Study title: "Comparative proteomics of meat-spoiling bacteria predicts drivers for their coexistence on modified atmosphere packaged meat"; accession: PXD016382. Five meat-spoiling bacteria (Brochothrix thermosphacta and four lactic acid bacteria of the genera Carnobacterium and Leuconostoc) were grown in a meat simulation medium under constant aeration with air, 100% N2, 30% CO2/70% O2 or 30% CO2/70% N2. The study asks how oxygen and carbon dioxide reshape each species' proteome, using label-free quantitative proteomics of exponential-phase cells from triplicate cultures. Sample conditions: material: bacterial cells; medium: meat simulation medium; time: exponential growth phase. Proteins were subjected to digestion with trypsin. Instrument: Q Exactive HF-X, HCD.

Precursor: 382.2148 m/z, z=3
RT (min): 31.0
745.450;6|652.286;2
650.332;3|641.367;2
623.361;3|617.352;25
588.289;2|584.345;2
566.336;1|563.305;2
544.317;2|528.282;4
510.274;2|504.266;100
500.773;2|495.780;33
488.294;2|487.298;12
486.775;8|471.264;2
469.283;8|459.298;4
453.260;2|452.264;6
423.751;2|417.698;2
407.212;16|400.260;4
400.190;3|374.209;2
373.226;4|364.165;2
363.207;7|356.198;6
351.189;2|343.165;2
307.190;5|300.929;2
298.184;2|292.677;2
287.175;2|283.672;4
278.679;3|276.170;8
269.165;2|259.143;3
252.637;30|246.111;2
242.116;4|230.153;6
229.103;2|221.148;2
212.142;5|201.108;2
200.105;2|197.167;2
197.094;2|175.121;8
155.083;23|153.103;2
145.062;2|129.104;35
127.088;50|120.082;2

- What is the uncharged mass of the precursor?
  By the relation M = (m/z − 1.00728) × 3, M is 1143.623 Da.

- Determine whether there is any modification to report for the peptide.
  No modifications to list.

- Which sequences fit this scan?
  GPSGTKLPMTR (confidence 0.99)

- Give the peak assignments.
  m/z 504.266: y4
m/z 127.088: a2
m/z 495.780: y9 2+
m/z 252.637: y4 2+
m/z 617.352: y5
m/z 155.083: b2
m/z 407.212: y3
m/z 175.121: y1
m/z 276.170: y2
m/z 486.775: y9-H2O 2+
m/z 363.207: y10 3+
m/z 230.153: internal TK
m/z 452.264: y8 2+
m/z 745.450: y6
m/z 212.142: internal TK-H2O
m/z 528.282: b6
m/z 400.260: internal GTKL
m/z 242.116: b3
m/z 373.226: y6 2+
m/z 400.190: b5
m/z 259.143: y2-NH3
m/z 623.361: b7-H2O
m/z 201.108: internal PM-CO
m/z 374.209: internal SGTK
m/z 510.274: b6-H2O
m/z 269.165: internal GTK-H2O
m/z 471.264: internal PSGTK
m/z 287.175: internal GTK
m/z 423.751: y7 2+
m/z 246.111: internal SGT
m/z 145.062: internal SG
m/z 229.103: internal PM
m/z 641.367: b7
m/z 343.165: internal PSGT
m/z 584.345: internal PSGTKL